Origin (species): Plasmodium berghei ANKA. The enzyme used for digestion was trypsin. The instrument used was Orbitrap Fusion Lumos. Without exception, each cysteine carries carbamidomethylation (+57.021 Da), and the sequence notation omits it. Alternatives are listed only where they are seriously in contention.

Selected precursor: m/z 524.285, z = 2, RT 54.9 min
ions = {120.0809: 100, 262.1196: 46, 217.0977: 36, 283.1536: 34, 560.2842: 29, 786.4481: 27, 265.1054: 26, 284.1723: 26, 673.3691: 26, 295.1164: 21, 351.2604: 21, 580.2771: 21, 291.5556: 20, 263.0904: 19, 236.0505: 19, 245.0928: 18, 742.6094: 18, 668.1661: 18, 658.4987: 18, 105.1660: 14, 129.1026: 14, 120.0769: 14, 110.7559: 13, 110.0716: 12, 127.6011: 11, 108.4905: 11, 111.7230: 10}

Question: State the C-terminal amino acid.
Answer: Lysine, written K.

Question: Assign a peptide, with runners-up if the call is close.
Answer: FNLLFEHK - near certain

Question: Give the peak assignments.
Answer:
120.0809: imm(F)
262.1196: b2
560.2842: y4
786.4481: y6
284.1723: y2
673.3691: y5
245.0928: b2-NH3
129.1026: y1-H2O
110.0716: imm(H)

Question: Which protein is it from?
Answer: Uncharacterized protein (PBANKA_0307100, A0A509AH36), residues 1628 to 1635.

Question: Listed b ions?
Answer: b2.